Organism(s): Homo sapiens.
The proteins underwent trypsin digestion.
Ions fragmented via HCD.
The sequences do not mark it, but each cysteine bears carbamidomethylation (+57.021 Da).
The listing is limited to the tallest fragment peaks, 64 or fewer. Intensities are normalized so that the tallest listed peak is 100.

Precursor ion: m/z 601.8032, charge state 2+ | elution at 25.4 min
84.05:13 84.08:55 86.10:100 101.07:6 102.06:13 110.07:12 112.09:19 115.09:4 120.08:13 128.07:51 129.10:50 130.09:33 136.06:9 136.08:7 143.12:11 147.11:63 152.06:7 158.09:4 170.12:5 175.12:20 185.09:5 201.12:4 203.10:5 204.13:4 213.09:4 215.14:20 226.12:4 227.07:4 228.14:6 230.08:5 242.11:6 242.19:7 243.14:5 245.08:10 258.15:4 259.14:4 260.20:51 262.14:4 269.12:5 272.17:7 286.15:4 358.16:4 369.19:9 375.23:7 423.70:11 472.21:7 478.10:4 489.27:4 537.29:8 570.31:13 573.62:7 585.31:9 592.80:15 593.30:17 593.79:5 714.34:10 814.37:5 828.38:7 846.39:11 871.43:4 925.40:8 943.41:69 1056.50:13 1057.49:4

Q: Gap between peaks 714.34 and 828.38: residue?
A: The two peaks differ by 114.04; this matches asparagine (N), residue mass 114.04.

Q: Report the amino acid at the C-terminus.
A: Lysine, symbol K.

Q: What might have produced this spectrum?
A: EREGLENDLK (almost certain, 99%)

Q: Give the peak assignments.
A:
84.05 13 E-H2O immonium
84.08 55 K-NH3 immonium
86.10 100 L/I immonium
101.07 6 unassigned
102.06 13 a1+
110.07 12 unassigned
112.09 19 R-NH3 immonium
115.09 4 unassigned
120.08 13 unassigned
128.07 51 unassigned
129.10 50 y1-H2O+
130.09 33 y1-NH3+
136.06 9 unassigned
136.08 7 unassigned
143.12 11 unassigned
147.11 63 y1+
152.06 7 unassigned
158.09 4 unassigned
170.12 5 unassigned
175.12 20 unassigned
185.09 5 unassigned
201.12 4 unassigned
203.10 5 unassigned
204.13 4 unassigned
213.09 4 unassigned
215.14 20 int LE-CO
226.12 4 unassigned
227.07 4 unassigned
228.14 6 unassigned
230.08 5 int ND
242.11 6 unassigned
242.19 7 y2-H2O+
243.14 5 int LE
245.08 10 unassigned
258.15 4 unassigned
259.14 4 unassigned
260.20 51 y2+
262.14 4 unassigned
269.12 5 b2-NH3+
272.17 7 unassigned
286.15 4 b2+
358.16 4 unassigned
369.19 9 unassigned
375.23 7 y3+
423.70 11 unassigned
472.21 7 b4+
478.10 4 unassigned
489.27 4 y4+
537.29 8 y9++
570.31 13 unassigned
573.62 7 unassigned
585.31 9 unassigned
592.80 15 prec-H2O++
593.30 17 prec-NH3++
593.79 5 unassigned
714.34 10 b6+
814.37 5 unassigned
828.38 7 b7+
846.39 11 unassigned
871.43 4 unassigned
925.40 8 b8-H2O+
943.41 69 b8+
1056.50 13 b9+
1057.49 4 unassigned

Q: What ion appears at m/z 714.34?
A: m/z 714.34 is assigned as b6+, that is, the first 6 residues (EREGLE), charge 1+.